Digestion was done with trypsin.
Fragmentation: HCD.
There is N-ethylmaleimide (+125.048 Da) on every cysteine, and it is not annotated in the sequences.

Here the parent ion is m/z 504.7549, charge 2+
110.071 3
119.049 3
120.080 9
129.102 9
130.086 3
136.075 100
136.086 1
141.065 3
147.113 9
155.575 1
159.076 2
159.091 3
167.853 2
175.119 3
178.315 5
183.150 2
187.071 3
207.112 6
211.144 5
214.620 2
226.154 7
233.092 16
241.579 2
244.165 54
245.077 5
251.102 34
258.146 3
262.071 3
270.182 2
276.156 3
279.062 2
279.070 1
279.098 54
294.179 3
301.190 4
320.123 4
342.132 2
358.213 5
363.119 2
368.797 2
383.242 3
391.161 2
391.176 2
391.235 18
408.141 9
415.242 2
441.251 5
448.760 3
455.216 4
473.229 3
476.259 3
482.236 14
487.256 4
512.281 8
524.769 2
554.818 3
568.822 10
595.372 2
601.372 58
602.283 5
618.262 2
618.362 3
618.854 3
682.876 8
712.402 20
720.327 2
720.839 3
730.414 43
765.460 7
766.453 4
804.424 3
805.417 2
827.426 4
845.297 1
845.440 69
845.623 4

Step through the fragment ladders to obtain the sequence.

Precursor (2+) at m/z 504.7549: neutral mass 1007.495 Da.

Beginning at water plus a proton (19.018), read the y ions from the C-terminus:
y1 147.113: +128.095 = K
y2 244.165: +97.052 = P
y3 391.235: +147.070 = F
y5 601.372: +210.137 = perhaps L/I + P (order unknown)
y6 730.414: +129.042 = E
y7 845.440: +115.026 = D
Taking the last y ion from MH+ leaves 163.06 = Y

The b series is read from the N-terminus and starts from a proton (1.007):
b2 279.098: +278.091 = perhaps D + Y, or F + M, or M + M(+15.99) (order unknown)
b3 408.141: +129.043 = E

That gives YDE(210.137 Da)FPK; these steps do not settle the rest.

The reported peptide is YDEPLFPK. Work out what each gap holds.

The gap of 210.137 is PL, calculated 210.137.
Its calculated mass is 1007.496 Da, and the precursor gives 1007.495.

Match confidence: confident
Interpreted peaks: 120.080 is imm F | 129.102 is y1-H2O+ | 130.086 is y1-NH3+ | 136.075 is imm Y | 147.113 is y1+ | 183.150 is internal-PL-CO | 211.144 is internal-PL | 226.154 is y2-H2O+ | 244.165 is y2+ | 245.077 is internal-DE | 251.102 is a2+ | 279.098 is b2+ | 301.190 is y5++ | 342.132 is internal-DEP | 358.213 is internal-PLF | 391.235 is y3+ | 408.141 is b3+ | 455.216 is internal-DEPL | 487.256 is internal-EPLF | 601.372 is y5+ | 712.402 is y6-H2O+ | 730.414 is y6+ | 827.426 is y7-H2O+ | 845.440 is y7+